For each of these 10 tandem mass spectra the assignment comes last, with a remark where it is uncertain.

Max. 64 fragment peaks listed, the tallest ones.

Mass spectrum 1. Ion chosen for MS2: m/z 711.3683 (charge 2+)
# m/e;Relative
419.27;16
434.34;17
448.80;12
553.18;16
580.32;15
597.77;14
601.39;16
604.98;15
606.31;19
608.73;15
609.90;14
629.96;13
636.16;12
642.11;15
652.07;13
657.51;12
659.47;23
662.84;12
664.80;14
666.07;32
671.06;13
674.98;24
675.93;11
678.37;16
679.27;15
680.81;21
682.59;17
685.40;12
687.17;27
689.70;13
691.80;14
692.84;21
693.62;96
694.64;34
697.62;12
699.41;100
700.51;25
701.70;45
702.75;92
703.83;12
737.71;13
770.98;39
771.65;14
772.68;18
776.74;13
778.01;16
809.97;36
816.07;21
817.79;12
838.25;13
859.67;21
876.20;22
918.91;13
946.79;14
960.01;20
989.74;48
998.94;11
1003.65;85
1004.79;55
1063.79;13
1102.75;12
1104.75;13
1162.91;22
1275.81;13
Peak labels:
702.75 precursor-H2O++
1003.65 y10
1004.79 y10 iso1
859.67 y8
772.68 y7
419.27 b4
946.79 y9
1275.81 b13
1063.79 b11
1102.75 y11
657.51 y6
Assignment: GFDVGSSDQGLVLK (confidence 99%)

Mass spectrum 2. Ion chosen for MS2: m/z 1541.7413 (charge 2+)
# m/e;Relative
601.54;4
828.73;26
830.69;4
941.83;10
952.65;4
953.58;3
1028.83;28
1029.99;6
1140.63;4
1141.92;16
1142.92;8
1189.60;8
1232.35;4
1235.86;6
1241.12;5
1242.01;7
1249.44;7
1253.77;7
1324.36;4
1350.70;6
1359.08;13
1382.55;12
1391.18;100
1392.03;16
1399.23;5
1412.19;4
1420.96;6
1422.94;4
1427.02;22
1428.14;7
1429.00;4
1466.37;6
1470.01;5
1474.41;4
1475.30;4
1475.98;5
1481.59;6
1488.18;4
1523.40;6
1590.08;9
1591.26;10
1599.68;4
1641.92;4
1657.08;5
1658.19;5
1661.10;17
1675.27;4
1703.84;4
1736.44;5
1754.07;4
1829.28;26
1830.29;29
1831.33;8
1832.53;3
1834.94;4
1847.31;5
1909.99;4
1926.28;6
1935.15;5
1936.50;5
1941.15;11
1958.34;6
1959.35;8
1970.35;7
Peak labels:
1830.29 y19 iso1
1028.83 y11
1829.28 y19
828.73 y9
1427.02 y15
1661.10 y17
1141.92 y12
1941.15 b19
1591.26 y16 iso1
941.83 y10
1590.08 y16
1142.92 y12 iso1
1959.35 y20 iso1
1253.77 b12
1428.14 y15 iso1
1350.70 b13
1958.34 y20
1029.99 y11 iso1
1235.86 b12-H2O
601.54 y6
Assignment: DSVPM(+15.99)SFGGTEEPAAYGEVISIGGLGPSVNK with an M+1 precursor (confidence 90%)

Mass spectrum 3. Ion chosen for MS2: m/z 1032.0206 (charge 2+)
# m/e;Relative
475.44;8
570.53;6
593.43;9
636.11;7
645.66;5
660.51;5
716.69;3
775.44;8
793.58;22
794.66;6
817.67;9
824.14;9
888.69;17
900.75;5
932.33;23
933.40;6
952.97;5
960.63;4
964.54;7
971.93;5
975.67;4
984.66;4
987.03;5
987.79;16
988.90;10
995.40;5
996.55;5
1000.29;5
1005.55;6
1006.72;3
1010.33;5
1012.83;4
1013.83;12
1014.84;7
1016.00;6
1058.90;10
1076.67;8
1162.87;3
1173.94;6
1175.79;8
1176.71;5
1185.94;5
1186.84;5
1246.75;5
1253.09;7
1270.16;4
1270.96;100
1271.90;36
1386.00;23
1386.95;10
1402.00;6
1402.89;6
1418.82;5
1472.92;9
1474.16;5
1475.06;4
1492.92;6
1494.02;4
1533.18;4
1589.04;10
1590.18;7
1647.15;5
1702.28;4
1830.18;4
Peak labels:
1270.96 y13
1271.90 y13 iso1
932.33 y19++
1386.00 y14
793.58 b8
888.69 y9 or y18++
987.79 y10
1058.90 y11
1386.95 y14 iso1
988.90 y10 iso1
1589.04 b17
817.67 y8
1472.92 b16-NH3
824.14 y17++
775.44 b8-H2O
475.44 y4
1076.67 b11
1175.79 b12
636.11 y13++
1173.94 y12
794.66 b8 iso1
1005.55 b10
1647.15 y17
660.51 b7-H2O
1246.75 b13
645.66 y6
1418.82 b15
1176.71 b12 iso1
1830.18 b19
716.69 y7
1006.72 b10 iso1
Assignment: TVSEGGFDPN(+0.98)AVATAAVLQSK (confidence 98%)

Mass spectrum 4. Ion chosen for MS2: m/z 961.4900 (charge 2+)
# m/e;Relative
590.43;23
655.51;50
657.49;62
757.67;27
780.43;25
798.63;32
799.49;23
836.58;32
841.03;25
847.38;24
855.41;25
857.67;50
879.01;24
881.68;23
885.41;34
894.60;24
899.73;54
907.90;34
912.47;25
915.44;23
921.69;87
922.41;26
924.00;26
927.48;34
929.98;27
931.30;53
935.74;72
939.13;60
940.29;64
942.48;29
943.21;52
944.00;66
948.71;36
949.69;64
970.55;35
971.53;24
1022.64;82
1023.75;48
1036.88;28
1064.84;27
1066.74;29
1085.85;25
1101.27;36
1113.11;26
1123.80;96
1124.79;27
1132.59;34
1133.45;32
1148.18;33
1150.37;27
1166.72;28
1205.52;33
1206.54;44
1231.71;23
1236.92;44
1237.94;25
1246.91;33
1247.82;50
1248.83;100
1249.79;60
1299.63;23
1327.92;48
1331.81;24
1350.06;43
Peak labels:
1123.80 y9
1022.64 y8
899.73 b9
1023.75 y8 iso1
1236.92 y10
1350.06 y11
798.63 b8
1124.79 y9 iso1
1237.94 y10 iso1
1331.81 b13
881.68 b9-H2O
590.43 y4
Assignment: GQASEVLLTGDFLEWQK with an M+1 precursor (confidence 45%)

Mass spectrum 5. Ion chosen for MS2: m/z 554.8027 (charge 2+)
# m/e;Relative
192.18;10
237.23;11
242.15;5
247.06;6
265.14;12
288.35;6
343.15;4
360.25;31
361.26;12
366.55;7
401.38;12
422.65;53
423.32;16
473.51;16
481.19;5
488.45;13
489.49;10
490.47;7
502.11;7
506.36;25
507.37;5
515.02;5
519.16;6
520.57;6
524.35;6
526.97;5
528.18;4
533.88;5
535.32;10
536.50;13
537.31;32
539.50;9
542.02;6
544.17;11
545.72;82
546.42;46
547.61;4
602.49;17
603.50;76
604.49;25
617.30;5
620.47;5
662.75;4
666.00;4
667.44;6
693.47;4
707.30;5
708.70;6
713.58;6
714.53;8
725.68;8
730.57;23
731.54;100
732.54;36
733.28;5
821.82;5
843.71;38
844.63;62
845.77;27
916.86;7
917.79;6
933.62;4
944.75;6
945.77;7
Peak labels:
731.54 y6
545.72 precursor-H2O++
603.50 y5
844.63 y7
732.54 y6 iso1
360.25 b3-H2O
845.77 y7 iso1
604.49 y5 iso1
506.36 b4
473.51 y8++
488.45 y4
265.14 b2
401.38 y3
237.23 a2
714.53 y6-NH3
945.77 y8
713.58 y6-H2O
288.35 y2
507.37 b4 iso1
Assignment: YTIQN(+0.98)SLLR (confidence 85%); YTIQ(+0.98)NSLLR (confidence 15%)

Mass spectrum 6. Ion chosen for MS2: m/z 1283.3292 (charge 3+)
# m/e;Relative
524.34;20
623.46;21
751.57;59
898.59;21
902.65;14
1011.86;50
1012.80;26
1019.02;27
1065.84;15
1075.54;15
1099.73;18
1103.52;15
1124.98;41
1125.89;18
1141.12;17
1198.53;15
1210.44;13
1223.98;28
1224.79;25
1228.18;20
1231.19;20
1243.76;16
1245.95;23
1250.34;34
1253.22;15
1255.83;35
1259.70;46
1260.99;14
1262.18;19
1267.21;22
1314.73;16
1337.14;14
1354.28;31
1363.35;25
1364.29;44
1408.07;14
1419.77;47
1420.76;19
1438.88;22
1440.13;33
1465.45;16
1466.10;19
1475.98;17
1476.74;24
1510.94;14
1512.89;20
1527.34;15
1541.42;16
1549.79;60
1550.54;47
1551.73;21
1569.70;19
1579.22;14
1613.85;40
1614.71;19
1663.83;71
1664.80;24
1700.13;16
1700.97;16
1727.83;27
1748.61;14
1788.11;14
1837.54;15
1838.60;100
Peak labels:
1549.79 b29++
751.57 y7
1011.86 y9
1124.98 y10
1223.98 y11
1727.83 b33++
1019.02 b20++
1012.80 y9 iso1
1224.79 y11 iso1
1438.88 y13
898.59 y8
623.46 y5
524.34 y4
1125.89 y10 iso1
1475.98 b28++
1700.13 y15
1700.97 y15 iso1
1465.45 y27++
1837.54 b35++
1075.54 b21++
1408.07 y26-H2O++
902.65 b9-NH3
Assignment: EGGLDYLGNPSLVHAQSILAIW(+3.99)ASQVILM(+15.99)GAVEGYR (confidence 35%)

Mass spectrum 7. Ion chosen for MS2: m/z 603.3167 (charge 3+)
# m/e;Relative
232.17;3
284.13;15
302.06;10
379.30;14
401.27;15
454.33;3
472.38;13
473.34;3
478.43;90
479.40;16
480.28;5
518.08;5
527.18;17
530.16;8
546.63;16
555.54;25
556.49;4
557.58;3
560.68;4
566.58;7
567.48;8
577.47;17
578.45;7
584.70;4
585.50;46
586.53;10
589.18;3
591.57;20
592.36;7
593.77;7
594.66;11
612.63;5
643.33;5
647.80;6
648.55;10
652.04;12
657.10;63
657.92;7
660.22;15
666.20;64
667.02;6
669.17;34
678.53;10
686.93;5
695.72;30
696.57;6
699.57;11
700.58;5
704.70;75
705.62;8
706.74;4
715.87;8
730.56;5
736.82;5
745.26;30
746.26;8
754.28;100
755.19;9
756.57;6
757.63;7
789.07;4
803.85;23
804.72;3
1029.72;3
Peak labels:
754.28 y14++
478.43 y4
704.70 y13++
666.20 b13++
657.10 b13-H2O++
585.50 b6
669.17 y12++
695.72 y13-H2O++
745.26 y14-H2O++
555.54 y10++
803.85 y15++
577.47 y5
527.18 y9++
479.40 y4 iso1
546.63 y10-H2O++
401.27 b4
379.30 y3
472.38 b5
699.57 b7
586.53 b6 iso1
678.53 y6
715.87 b14++
567.48 b6-H2O
578.45 y5 iso1
756.57 b8
612.63 y11++
700.58 b7 iso1
789.07 b15++
232.17 y2
454.33 b5-H2O
473.34 b5 iso1
Assignment: DSVVALNGPSW(+3.99)TVVFGR (confidence 85%)

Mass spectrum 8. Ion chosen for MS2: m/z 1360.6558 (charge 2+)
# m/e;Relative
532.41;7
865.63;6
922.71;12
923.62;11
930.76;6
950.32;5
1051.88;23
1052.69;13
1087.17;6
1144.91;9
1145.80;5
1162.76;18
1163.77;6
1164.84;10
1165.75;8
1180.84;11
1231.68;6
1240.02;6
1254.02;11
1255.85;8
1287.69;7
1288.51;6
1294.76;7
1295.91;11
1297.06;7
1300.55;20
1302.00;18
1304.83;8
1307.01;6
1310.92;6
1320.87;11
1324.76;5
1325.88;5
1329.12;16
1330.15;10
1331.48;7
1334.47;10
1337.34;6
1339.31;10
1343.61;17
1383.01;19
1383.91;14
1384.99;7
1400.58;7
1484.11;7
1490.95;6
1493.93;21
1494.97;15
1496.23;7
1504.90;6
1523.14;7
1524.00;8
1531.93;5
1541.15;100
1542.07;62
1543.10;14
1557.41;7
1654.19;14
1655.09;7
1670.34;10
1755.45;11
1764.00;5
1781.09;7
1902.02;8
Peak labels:
1541.15 y15
1542.07 y15 iso1
1051.88 y10
1383.01 y13
1654.19 y16
1383.91 y13 iso1
1052.69 y10 iso1
922.71 y9
1295.91 y12
1164.84 y11
1524.00 y15-NH3
1165.75 y11 iso1
1655.09 y16 iso1
1523.14 y15-H2O
1484.11 y14
1297.06 y12 iso1
532.41 y5
865.63 y8
Assignment: LTSLDESSMTIGTSMIEGGYLGSQLK with an M+2 precursor (confidence 65%); LTSLDESSMTIGTSMIEGGYLGSQ(+0.98)LK with an M+1 precursor (confidence 25%)

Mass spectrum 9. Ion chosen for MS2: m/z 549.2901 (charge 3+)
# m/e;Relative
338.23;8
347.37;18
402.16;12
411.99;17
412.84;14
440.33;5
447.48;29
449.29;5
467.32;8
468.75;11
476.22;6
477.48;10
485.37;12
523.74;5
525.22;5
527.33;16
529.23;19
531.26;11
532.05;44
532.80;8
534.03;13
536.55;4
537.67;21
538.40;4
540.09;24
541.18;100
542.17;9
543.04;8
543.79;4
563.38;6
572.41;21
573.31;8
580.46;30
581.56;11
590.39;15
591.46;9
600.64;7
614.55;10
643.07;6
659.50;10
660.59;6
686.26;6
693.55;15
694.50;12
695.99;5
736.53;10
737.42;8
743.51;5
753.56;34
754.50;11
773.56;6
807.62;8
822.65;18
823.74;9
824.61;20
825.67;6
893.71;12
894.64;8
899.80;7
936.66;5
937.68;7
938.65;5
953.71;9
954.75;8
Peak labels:
753.56 y6
580.46 b6
447.48 b9++
572.41 y5-H2O
824.61 y7
529.23 b10++
822.65 b8
347.37 b7++
411.99 b8++
590.39 y5 or y10++
693.55 b7
534.03 y9++
893.71 b9
581.56 b6 iso1
754.50 y6 iso1
477.48 y8++
736.53 y6-NH3
823.74 b8 iso1
953.71 y8
573.31 y5-H2O iso1
467.32 b5
894.64 b9 iso1
825.67 y7 iso1
643.07 b12++
Assignment: PANALIIEAYNNSQK (confidence 99%)

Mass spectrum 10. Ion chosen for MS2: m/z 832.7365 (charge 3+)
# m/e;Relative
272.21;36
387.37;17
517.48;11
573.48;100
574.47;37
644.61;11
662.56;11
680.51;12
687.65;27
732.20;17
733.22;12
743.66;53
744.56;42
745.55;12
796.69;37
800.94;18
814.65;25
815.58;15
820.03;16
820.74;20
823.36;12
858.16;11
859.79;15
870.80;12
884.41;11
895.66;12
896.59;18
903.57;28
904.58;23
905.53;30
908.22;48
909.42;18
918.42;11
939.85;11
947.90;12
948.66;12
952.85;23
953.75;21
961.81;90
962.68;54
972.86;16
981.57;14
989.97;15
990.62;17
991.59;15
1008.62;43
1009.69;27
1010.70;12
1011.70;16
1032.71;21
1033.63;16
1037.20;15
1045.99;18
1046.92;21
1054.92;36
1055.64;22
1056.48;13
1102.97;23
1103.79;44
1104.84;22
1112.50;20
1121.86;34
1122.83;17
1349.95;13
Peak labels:
573.48 y5
743.66 y7
1103.79 b22-H2O++ or b11-H2O
1008.62 b10 or y19++
574.47 y5 iso1
272.21 y2
1054.92 b21++
1121.86 b11
905.53 b18++
903.57 y8
1032.71 y9
800.94 y15++
896.59 b18-H2O++
1122.83 b11 iso1
990.62 b20++ or b10-H2O
387.37 y3
1033.63 y9 iso1
1037.20 y20++
680.51 b7
895.66 b9
662.56 b7-H2O
858.16 y16++
Assignment: TASYGTVTNIIN(+0.98)GGLEC(+57.02)GIGEDPR with an M+1 precursor (confidence 60%); TASYGTVTNIINGGLEC(+57.02)GIGEDPR with an M+2 precursor (confidence 25%)

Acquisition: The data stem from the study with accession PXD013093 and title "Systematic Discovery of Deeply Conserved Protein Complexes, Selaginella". The material is from Selaginella moellendorffii. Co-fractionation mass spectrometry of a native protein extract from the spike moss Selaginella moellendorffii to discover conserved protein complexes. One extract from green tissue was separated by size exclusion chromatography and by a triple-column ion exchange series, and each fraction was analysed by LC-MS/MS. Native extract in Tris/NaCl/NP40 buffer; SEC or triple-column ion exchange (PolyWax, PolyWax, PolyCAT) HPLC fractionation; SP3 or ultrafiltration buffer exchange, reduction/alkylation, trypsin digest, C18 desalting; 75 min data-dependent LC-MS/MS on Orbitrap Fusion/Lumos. The digest was prepared with trypsin. Which instrument? Orbitrap Fusion Lumos. Fragment tolerance: 0.5 m/z.